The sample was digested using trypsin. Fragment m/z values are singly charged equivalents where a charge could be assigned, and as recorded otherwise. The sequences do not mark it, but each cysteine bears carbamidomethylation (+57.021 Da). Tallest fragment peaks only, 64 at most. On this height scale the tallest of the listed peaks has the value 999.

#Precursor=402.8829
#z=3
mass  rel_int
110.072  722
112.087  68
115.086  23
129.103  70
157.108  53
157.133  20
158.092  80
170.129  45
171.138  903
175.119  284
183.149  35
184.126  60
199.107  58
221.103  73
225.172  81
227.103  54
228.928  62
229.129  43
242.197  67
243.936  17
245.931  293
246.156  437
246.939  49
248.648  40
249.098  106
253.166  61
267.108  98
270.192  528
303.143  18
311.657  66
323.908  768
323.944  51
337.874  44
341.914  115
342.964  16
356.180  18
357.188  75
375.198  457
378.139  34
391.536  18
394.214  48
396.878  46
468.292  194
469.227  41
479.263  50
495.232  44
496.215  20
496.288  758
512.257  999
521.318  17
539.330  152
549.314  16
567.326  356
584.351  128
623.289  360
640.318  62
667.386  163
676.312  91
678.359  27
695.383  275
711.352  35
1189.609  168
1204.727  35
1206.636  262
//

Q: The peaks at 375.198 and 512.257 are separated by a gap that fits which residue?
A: Observed difference: 137.059. Matching residue: histidine (H). Residue mass: 137.059.

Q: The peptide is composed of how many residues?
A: A total of 10 residues.

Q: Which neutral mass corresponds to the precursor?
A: 1205.627 Da, i.e. (m/z − 1.00728) × 3.

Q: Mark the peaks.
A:
  512.257 y4
  496.288 b4
  110.072 H immonium
  270.192 b2
  375.198 y3
  246.156 y2
  623.289 y5-NH3
  567.326 b5
  175.119 y1
  695.383 b6
  1206.636 precursor
  468.292 a4
  667.386 a6
  539.330 a5
  249.098 int. HE-H2O
  267.108 int. HE
  158.092 y1-NH3
  357.188 y3-H2O
  112.087 R-NH3 immonium
  242.197 a2
  311.657 y5-H2O^2
  640.318 y5
  253.166 b2-NH3
  184.126 b3^2
  199.107 int. PE-CO
  227.103 int. PE
  157.108 y1-H2O
  479.263 b4-NH3
  396.878 precursor-H2O^3
  495.232 y4-NH3
  229.129 y2-NH3
  469.227 y8^2
  248.648 b4^2
  711.352 y6
  678.359 b6-NH3
  356.180 y6^2
  549.314 b5-H2O

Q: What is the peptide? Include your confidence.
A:
1. RLPEAQHEAR, confident